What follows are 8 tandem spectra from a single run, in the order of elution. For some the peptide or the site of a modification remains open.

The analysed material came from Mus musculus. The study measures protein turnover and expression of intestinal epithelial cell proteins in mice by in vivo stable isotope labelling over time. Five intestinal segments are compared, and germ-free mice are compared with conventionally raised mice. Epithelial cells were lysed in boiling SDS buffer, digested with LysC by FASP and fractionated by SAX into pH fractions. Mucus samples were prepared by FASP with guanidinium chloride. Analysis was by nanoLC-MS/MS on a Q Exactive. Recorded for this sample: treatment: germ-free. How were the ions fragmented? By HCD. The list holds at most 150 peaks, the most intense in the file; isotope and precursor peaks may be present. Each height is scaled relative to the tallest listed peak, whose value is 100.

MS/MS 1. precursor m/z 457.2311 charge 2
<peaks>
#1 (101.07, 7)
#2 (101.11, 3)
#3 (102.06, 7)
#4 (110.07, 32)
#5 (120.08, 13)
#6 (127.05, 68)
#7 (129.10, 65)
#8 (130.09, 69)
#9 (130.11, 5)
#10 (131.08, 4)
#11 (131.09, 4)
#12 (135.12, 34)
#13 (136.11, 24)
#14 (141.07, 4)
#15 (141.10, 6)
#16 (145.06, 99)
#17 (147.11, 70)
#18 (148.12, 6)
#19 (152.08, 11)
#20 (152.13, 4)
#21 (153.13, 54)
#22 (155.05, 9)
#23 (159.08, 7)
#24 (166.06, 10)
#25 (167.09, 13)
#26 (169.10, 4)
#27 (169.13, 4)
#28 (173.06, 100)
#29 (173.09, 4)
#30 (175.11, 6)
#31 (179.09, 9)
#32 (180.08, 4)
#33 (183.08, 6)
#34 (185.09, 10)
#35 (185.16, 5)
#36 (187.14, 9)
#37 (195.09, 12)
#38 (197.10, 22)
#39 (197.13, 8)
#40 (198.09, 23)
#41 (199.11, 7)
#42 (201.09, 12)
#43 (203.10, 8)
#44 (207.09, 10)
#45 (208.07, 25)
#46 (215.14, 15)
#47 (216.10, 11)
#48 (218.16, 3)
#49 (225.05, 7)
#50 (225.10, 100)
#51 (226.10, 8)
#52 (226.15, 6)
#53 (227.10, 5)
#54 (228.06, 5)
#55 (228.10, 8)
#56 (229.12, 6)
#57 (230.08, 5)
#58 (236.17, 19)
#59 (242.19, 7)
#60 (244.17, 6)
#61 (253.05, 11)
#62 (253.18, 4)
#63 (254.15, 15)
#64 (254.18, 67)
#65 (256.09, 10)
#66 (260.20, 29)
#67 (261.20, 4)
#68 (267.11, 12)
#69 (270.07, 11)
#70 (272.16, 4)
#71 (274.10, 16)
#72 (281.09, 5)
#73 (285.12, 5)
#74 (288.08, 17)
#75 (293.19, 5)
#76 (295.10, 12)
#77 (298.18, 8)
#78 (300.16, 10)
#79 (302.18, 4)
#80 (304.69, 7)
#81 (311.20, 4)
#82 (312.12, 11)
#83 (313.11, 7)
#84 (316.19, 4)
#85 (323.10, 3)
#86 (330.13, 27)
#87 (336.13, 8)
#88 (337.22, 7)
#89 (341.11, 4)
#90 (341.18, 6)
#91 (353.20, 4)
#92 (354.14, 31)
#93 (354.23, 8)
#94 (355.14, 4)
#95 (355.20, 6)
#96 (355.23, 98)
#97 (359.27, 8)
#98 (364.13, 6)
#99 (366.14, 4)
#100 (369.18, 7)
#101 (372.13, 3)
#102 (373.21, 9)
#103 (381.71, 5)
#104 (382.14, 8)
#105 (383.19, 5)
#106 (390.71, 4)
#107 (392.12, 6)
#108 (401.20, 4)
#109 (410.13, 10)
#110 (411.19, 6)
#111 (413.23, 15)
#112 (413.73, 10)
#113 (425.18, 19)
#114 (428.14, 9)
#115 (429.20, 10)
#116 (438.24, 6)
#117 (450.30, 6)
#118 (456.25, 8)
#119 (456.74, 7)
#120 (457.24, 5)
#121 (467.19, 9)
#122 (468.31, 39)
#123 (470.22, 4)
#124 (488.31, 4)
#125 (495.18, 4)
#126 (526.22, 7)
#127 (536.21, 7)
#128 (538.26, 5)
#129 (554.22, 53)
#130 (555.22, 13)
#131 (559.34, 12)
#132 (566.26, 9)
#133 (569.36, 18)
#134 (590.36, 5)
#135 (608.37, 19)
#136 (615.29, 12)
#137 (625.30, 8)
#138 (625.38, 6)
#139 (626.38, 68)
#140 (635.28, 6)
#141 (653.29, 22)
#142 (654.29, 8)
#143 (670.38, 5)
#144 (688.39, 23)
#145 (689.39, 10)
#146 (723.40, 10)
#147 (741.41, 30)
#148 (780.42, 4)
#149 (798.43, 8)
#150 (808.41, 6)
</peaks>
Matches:
  DGDGTITTK(+6.02) - almost certain
Precursor mass error: -2.1 ppm
Fragment annotation:
y1	153.13
y2	254.18
y3	355.23
y4	468.31
y5	569.36
y6	626.38
y7	741.41
y8	798.43
b2	173.06
b3	288.08
y1-H2O	135.12
y1-NH3	136.11
y2-H2O	236.17
y3-H2O	337.22
y4-H2O	450.30
y6-H2O	608.37
y6-H2O++	304.69
y7-H2O	723.40
y8-H2O	780.42
y8-H2O++	390.71
b2-H2O	155.05
b3-H2O	270.07
b5-H2O	428.14
a2	145.06
internal GDG	230.08
internal GTI-H2O	254.15
internal DGT-H2O	256.09
internal GTI	272.16
internal DGT	274.10
internal TIT-H2O	298.18
internal TIT	316.19
internal GTIT	373.21

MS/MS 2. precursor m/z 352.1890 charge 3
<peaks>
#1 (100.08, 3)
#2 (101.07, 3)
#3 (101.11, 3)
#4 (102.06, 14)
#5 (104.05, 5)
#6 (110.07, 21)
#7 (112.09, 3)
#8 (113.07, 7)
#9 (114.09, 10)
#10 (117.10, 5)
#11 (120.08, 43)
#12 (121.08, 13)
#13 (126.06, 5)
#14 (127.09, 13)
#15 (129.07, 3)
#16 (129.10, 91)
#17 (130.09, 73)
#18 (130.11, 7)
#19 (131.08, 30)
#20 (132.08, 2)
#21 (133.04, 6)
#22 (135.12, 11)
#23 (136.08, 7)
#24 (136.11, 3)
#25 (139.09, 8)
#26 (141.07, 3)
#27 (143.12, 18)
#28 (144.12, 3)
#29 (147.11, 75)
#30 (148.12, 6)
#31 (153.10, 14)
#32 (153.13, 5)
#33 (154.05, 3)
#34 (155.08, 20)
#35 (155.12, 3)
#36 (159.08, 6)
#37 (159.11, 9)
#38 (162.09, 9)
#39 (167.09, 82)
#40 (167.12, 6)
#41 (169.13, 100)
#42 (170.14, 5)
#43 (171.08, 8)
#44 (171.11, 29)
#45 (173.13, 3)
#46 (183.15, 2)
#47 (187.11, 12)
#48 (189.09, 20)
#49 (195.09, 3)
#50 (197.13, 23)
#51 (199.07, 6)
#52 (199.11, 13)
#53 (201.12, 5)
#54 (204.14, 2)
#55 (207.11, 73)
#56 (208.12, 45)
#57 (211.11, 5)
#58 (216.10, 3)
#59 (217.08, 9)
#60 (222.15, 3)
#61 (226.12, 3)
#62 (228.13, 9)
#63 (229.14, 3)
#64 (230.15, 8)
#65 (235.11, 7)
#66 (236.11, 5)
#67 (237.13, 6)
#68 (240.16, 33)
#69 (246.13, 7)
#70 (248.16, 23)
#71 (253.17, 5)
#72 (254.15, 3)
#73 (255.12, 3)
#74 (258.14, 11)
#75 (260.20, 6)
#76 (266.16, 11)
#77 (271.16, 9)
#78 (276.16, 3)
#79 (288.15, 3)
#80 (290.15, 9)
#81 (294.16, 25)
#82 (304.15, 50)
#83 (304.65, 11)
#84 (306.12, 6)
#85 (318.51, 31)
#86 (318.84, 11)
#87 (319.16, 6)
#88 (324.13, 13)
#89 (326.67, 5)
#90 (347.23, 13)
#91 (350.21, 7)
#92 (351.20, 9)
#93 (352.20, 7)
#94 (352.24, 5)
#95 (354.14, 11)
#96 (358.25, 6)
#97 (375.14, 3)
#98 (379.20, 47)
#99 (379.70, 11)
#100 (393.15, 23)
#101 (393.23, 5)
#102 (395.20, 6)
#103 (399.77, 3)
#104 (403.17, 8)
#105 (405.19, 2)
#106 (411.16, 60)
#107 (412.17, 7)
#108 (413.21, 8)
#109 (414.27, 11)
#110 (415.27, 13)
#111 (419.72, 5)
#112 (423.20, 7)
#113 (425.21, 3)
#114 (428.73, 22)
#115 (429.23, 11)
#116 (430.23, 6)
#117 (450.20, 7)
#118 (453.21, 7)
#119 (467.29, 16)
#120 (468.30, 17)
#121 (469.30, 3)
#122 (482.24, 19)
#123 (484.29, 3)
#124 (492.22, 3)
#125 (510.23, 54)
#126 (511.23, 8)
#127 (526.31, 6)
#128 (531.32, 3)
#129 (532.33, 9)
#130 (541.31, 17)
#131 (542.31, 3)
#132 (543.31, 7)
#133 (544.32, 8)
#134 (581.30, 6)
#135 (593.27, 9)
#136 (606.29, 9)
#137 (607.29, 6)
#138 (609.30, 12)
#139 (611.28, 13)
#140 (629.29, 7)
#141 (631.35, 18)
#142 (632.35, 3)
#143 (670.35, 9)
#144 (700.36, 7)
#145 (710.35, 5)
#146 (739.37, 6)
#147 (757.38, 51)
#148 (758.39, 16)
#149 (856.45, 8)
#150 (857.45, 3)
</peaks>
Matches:
  TPVSEH(+57.02)VTK - more likely than not
Fragment annotation:
y1	147.11
y2	248.16
y3	347.23
y4	541.31
y4++	271.16
y5	670.35
y6	757.38
y6++	379.20
y7	856.45
y7++	428.73
y8+++	318.51
b2	199.11
y1-H2O	129.10
y1-NH3	130.09
y2-H2O	230.15
y5-H2O++	326.67
y6-H2O	739.37
y7-H2O++	419.72
b7-H2O++	395.20
a2	171.11
internal SEH(+57.02)-H2O	393.15
internal EH(+57.02)V-H2O	405.19
internal SEH(+57.02)	411.16
internal EH(+57.02)V	423.20
internal VSEH(+57.02)	510.23
internal PVSEH(+57.02)	607.29
imm(K)	101.11
imm(E)	102.06
imm(H)	110.07
y1-H2O isotope	130.11
y1 isotope	148.12
y8+++ isotope	318.84
y6++ isotope	379.70
internal SEH(+57.02) isotope	412.17
y7++ isotope	429.23
internal VSEH(+57.02) isotope	511.23
y4 isotope	542.31
y6 isotope	758.39
y7 isotope	857.45

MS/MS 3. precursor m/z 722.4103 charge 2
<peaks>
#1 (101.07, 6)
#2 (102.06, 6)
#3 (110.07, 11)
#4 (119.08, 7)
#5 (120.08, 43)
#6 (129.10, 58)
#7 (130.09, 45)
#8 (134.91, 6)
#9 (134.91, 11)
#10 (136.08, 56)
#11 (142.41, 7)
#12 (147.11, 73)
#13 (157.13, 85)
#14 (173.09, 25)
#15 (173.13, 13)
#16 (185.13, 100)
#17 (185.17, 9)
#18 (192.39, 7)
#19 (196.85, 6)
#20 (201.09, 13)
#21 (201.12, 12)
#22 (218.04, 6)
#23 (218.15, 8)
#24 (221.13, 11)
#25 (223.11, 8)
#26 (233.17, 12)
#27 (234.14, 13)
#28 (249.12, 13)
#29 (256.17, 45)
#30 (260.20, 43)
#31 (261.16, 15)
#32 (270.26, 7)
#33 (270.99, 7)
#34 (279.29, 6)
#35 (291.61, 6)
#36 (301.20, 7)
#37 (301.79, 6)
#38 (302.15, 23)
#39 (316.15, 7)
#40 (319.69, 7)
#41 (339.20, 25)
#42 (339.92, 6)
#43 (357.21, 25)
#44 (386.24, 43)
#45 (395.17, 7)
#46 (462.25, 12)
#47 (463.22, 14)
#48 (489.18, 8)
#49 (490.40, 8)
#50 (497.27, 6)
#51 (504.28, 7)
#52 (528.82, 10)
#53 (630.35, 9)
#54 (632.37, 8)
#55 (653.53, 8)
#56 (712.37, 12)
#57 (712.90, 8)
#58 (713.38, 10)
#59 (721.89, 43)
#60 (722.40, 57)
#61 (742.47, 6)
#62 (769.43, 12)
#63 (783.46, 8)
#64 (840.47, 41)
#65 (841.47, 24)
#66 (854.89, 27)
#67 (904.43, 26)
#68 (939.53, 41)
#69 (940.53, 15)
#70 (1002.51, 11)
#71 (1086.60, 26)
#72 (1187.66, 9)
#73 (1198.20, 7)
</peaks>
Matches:
  ALATFVAHRELSK via the M+1 peak - almost certain
Protein's organism: Mus musculus
Fragment annotation:
y1	147.11
y2	234.14
y5	632.37
y6	769.43
y7	840.47
y8	939.53
y9	1086.60
y10	1187.66
b2	185.13
b3	256.17
b4	357.21
b5	504.28
y1-H2O	129.10
y1-NH3	130.09
b4-H2O	339.20
a2	157.13
prec-H2O++	712.90
internal AT	173.09
internal LS-CO	173.13
internal LS	201.12
internal TF-CO	221.13
internal TF	249.12
imm(E)	102.06
imm(H)	110.07
imm(F)	120.08
y7 isotope	841.47
y8 isotope	940.53

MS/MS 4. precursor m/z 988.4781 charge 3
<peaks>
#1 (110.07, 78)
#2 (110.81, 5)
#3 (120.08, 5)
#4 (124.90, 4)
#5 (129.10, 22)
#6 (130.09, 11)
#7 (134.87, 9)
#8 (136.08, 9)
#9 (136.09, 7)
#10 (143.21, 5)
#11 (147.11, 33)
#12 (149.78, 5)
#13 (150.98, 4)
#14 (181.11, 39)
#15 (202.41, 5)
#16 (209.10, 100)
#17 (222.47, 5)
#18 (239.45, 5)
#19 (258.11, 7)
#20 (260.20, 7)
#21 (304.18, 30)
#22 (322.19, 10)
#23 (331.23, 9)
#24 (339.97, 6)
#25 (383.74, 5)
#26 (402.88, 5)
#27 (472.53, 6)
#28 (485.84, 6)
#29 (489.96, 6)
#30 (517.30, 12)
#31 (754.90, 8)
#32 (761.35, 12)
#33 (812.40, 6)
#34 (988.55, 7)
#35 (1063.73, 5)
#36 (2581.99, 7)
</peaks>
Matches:
  HALSAGYRHIDC(+57.02)ASVYGNETEIGEALK via the M+2 peak - about even
Fragment annotation:
y1	147.11
y2	260.20
y3	331.23
y5	517.30
b2	209.10
b3	322.19
y1-H2O	129.10
y1-NH3	130.09
b3-H2O	304.18
b14-H2O++	761.35
a2	181.11
internal GEA	258.11
imm(H)	110.07
imm(Y)	136.08

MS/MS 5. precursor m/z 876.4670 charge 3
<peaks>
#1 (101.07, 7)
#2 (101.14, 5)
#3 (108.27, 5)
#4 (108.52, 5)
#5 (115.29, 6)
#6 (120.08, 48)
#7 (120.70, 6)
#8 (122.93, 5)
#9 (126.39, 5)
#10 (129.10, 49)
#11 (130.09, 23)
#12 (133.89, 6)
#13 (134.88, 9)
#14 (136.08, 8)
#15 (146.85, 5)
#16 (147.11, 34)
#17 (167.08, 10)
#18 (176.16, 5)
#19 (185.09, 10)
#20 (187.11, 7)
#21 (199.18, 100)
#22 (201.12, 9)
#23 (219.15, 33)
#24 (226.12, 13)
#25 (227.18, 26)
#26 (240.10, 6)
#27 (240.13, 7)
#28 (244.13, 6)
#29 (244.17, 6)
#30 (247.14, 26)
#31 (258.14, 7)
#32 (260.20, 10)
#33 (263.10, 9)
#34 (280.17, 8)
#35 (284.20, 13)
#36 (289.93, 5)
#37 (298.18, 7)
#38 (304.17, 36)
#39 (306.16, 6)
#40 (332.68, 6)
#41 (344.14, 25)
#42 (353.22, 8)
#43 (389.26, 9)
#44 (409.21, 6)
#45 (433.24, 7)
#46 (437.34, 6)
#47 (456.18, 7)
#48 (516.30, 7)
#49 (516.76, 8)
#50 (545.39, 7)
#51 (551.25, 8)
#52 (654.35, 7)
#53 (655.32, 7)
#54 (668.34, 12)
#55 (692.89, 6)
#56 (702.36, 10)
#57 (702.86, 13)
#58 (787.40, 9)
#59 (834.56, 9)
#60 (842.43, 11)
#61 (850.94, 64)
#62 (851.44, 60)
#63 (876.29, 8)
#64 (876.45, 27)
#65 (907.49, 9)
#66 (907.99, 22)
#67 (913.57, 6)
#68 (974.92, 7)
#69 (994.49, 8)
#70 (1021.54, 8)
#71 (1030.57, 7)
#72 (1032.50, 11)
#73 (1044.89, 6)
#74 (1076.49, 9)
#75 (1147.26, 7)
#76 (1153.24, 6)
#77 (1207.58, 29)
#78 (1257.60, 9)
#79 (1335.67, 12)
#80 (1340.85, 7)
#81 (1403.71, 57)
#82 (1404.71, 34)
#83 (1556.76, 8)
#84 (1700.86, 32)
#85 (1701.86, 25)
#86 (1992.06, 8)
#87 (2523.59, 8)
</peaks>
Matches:
  LIGSVDDLLPSLPASSRTEIEGTQK via the M+1 peak - highly likely
Protein's organism: Mus musculus
Fragment annotation:
y1	147.11
y4	433.24
y13	1403.71
y13++	702.36
y16++	850.94
y17++	907.49
y19++	1021.54
b2	227.18
b3	284.20
y1-H2O	129.10
y1-NH3	130.09
y2-NH3	258.14
y16-NH3++	842.43
b4-H2O	353.22
a2	199.18
internal GSV-H2O	226.12
internal GSV	244.13
internal LPS-H2O	280.17
internal LPS	298.18
internal DDL	344.14
imm(Q)	101.07
y13++ isotope	702.86
y16++ isotope	851.44
y17++ isotope	907.99
y13 isotope	1404.71

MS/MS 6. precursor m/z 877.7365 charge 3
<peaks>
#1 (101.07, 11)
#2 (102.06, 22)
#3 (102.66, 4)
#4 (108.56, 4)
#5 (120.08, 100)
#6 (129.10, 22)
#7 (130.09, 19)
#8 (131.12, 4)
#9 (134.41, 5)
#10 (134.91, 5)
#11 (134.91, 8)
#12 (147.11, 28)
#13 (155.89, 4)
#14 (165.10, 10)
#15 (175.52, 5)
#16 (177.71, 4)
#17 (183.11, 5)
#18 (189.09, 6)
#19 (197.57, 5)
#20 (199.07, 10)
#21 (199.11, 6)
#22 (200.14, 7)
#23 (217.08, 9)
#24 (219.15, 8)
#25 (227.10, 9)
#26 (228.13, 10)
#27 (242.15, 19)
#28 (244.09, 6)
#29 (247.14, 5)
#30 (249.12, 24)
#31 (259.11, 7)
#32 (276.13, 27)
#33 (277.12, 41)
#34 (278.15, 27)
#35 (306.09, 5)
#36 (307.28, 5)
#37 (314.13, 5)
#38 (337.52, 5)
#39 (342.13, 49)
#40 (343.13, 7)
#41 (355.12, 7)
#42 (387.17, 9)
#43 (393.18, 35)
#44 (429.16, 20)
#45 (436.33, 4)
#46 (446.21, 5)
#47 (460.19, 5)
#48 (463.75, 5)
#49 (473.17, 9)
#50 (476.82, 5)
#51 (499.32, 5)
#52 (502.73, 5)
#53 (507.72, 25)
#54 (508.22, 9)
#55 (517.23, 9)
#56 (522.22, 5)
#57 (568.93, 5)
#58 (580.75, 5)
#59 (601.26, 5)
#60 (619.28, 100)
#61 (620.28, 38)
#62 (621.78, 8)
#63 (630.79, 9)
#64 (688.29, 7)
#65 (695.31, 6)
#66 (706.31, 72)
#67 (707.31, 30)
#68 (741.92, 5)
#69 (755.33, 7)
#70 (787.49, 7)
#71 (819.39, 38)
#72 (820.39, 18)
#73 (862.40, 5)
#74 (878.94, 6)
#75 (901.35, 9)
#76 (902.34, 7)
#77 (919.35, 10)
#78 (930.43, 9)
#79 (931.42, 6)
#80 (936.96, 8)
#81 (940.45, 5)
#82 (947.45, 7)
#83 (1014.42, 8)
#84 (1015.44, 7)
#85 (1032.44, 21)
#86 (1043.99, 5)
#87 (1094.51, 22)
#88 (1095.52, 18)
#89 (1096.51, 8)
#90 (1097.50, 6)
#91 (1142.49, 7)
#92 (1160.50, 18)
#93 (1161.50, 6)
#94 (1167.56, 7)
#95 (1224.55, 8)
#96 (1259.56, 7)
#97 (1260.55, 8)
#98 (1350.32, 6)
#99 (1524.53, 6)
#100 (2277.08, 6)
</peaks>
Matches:
  ENEM(+15.99)RENLQVFEFQLSPEDMK via the M+2 peak - almost certain
Protein's organism: Mus musculus
Fragment annotation:
y1	147.11
y2	278.15
y3	393.18
y4	522.22
y5	619.28
y6	706.31
y7	819.39
y8	947.45
y9	1094.51
b2	244.09
b7	919.35
b7++	460.19
b8	1032.44
b9	1160.50
b9++	580.75
b10	1259.56
y1-H2O	129.10
y1-NH3	130.09
y5-H2O	601.26
y6-H2O	688.29
y8-NH3	930.43
b3-H2O	355.12
b7-H2O	901.35
b8-H2O	1014.42
b8-H2O++	507.72
b9-CH4SO	1096.51
b9-H2O	1142.49
b10-NH3++	621.78
b11-NH3++	695.31
a1	102.06
internal PE-CO	199.11
internal NL-CO	200.14
internal VF-CO	219.15
internal PE	227.10
internal NL	228.13
internal LQ	242.15
internal VF	247.14
internal FE-CO	249.12
internal FE-H2O	259.11
internal FQ	276.13
internal FE	277.12
internal SPE	314.13
internal PED	342.13
internal SPED	429.16
internal PEDM	473.17
imm(Q)	101.07
imm(F)	120.08
internal PED isotope	343.13
b8-H2O++ isotope	508.22
y5 isotope	620.28
y6 isotope	707.31
y7 isotope	820.39
b7-H2O isotope	902.34
y8-NH3 isotope	931.42
y9 isotope	1095.52
b9-CH4SO isotope	1097.50
b9 isotope	1161.50

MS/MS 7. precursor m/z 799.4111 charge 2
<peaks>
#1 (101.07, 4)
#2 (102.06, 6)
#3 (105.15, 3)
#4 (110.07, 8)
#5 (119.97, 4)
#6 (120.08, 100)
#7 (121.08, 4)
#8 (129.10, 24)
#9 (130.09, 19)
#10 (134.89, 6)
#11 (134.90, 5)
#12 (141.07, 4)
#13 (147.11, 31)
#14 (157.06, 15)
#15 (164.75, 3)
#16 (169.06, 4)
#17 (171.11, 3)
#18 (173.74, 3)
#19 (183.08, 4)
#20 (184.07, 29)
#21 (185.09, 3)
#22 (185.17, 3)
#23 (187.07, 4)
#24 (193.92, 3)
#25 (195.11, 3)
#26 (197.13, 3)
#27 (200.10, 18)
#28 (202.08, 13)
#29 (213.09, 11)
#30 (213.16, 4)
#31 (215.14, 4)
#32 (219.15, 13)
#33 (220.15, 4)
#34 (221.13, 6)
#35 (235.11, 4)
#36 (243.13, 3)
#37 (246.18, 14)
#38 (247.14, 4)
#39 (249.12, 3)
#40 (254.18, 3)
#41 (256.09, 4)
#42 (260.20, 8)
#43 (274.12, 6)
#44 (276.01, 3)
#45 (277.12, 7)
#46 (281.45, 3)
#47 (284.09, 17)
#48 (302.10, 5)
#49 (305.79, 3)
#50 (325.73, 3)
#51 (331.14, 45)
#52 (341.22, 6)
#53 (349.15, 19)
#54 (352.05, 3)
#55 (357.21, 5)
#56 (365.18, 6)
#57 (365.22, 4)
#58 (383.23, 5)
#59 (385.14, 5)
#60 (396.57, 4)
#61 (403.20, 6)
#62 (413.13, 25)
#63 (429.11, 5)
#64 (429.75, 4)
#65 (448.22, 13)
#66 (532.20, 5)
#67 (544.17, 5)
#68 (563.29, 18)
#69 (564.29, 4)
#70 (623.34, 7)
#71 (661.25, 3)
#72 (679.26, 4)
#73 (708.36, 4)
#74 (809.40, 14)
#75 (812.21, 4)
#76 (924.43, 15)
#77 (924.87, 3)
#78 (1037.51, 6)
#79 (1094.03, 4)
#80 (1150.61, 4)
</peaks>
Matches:
  (+57.02)-GSFVLLDGETFEVK - more likely than not
Fragment annotation:
y1	147.11
y2	246.18
y5	623.34
y7	809.40
y8	924.43
y9	1037.51
b2	202.08
b3	349.15
b4	448.22
y1-H2O	129.10
y1-NH3	130.09
y3-H2O	357.21
b2-H2O	184.07
b3-H2O	331.14
internal GE-H2O	169.06
internal VL-CO	185.17
internal GE	187.07
internal VL	213.16
internal FV-CO	219.15
internal TF-CO	221.13
internal SF	235.11
internal FV	247.14
internal TF	249.12
internal FE	277.12
internal DGE-H2O	284.09
internal DGE	302.10
imm(E)	102.06
imm(F)	120.08
imm(F) isotope	121.08
internal FV-CO isotope	220.15

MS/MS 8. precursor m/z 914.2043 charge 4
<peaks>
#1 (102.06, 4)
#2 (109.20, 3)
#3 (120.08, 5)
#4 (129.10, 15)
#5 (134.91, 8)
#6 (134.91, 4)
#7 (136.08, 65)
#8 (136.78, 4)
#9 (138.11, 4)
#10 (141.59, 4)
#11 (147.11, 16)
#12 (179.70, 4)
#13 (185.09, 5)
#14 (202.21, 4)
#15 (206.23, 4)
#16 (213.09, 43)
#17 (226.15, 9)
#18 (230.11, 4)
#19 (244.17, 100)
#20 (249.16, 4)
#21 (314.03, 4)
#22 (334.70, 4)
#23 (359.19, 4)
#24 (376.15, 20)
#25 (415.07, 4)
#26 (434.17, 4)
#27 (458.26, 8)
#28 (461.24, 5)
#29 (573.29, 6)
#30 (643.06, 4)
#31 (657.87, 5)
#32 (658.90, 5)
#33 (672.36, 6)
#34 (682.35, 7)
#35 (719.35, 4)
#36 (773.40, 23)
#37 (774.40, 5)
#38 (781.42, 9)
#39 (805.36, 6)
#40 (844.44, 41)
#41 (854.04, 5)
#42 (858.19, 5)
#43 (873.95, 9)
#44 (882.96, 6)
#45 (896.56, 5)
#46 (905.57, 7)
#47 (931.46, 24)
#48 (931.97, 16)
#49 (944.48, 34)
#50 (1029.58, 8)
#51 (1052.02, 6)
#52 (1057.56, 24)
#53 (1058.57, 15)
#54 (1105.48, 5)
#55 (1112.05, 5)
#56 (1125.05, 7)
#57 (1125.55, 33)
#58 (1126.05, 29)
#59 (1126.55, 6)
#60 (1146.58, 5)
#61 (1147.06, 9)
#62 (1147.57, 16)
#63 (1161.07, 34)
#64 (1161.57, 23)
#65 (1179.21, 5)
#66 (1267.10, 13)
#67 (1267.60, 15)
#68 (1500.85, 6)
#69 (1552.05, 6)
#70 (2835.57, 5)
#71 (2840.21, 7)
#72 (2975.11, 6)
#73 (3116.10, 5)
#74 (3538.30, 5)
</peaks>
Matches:
  GPREEIVYLPC(+57.02)IYRN(+0.98)TGTEAPDYLATVDVDPK via the M+1 peak - highly likely
Fragment annotation:
y1	147.11
y2	244.17
y3	359.19
y4	458.26
y5	573.29
y6	672.36
y7	773.40
y8	844.44
b6	682.35
b7	781.42
b8	944.48
b9	1057.56
b14++	873.95
b15++	931.46
b19++	1125.55
b20++	1161.07
b22++	1267.10
y1-H2O	129.10
y2-H2O	226.15
b18-H2O++	1052.02
a9	1029.58
internal PD-CO	185.09
internal PD	213.09
internal PDY	376.15
internal PC(+57.02)IYRN(+0.98)	805.36
imm(E)	102.06
imm(Y)	136.08
y7 isotope	774.40
b15++ isotope	931.97
b9 isotope	1058.57
b19++ isotope	1126.05
b19++ 2nd isotope	1126.55
b20++ isotope	1161.57
b22++ isotope	1267.60